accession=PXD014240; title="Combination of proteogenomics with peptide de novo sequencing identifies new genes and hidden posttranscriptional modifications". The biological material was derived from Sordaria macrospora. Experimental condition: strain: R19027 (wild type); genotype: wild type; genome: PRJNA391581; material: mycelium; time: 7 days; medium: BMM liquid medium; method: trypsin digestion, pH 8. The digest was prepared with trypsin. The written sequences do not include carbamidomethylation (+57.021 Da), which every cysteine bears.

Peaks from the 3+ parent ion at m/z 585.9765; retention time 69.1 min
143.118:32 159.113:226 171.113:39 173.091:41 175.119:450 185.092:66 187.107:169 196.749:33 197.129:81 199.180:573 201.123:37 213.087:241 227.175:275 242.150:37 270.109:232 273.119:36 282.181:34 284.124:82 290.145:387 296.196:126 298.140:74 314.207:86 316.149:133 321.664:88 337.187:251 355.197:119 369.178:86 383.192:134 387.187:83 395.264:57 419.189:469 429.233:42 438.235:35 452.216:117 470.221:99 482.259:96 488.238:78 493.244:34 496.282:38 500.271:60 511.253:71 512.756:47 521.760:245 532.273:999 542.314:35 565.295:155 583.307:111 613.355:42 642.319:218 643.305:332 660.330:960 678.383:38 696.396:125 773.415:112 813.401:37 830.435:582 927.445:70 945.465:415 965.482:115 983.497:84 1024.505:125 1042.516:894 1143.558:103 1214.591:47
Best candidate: ILSVEATPDGLQLEDR
Est. probability: 0.99
PTMs: none
Chemical formula: C75H126N20O28
Intensity explained: 85%
Cleavages seen: 13 of 15
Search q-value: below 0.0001
From protein: Uncharacterized protein (SMACR_01474, A0A8S8ZUC3)
Observed mass: 1754.908 Da
Peak labels:
175.12	y1
290.15	y2
419.19	y3
532.27	y4
660.33	y5
773.42	y6
830.44	y7
945.47	y8
1042.52	y9
521.76	y9^2
1143.56	y10
1214.59	y11
227.18	b2
314.21	b3
542.31	b5
613.36	b6
983.50	b10
273.12	y2-17
642.32	y5-18
643.31	y5-17
321.66	y5-18^2
927.45	y8-18
1024.51	y9-18
512.76	y9-18^2
296.20	b3-18
395.26	b4-18
696.40	b7-18
199.18	a2
143.12	int(GL-28)
159.11	int(SV-28)
171.11	int(GL)
173.09	int(AT)
185.09	int(PD-28)
187.11	int(SV)
201.12	int(LS)
213.09	int(PD)
242.15	int(LQ)
270.11	int(PDG)
298.14	int(SVE-18)
316.15	int(SVE)
383.19	int(PDGL)
387.19	int(SVEA)
429.23	int(LSVE)
511.25	int(PDGLQ)